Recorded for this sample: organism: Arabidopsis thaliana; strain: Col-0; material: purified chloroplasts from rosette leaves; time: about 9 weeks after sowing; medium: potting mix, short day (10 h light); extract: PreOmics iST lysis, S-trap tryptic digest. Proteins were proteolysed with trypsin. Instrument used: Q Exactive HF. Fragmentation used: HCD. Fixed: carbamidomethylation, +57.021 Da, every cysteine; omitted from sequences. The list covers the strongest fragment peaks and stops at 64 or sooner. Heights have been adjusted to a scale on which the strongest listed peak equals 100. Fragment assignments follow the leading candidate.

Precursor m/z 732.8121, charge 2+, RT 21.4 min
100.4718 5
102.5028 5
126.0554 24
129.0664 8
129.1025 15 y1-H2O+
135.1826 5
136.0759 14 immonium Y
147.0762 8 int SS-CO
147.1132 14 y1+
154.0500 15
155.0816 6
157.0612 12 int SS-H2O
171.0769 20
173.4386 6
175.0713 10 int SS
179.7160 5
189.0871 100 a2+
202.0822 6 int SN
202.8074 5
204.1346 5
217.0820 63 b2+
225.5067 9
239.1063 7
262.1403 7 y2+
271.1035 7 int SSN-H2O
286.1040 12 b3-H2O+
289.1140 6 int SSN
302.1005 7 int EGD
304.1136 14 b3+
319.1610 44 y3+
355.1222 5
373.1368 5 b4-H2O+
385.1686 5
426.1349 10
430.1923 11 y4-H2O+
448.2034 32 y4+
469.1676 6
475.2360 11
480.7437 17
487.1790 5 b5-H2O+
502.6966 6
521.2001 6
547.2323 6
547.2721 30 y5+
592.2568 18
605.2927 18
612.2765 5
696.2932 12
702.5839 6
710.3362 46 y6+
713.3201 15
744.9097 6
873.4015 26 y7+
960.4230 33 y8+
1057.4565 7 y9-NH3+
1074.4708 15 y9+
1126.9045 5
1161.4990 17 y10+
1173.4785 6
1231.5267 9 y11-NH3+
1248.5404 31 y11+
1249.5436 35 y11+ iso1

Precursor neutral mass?
Mass (neutral) 1463.610 Da, computed as (m/z − 1.00728) × 2.

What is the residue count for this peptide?
Residue count: 13.

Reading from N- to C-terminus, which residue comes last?
K, lysine.

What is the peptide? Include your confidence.
SESSNSYYVEGDK, probability 99%

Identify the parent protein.
Sodium-dependent phosphate transport protein 1, chloroplastic (ANTR1, O82390, Arabidopsis thaliana), residues 64 to 76; it is shared, with other genes numbering 2.

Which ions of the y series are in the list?
y1, y2, y3, y4, y5, y6, y7, y8, y9, y10 and y11.

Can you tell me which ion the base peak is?
Ion: a2+. m/z: 189.0871. Corresponds to the first 2 residues (SE), charge 1+, minus CO.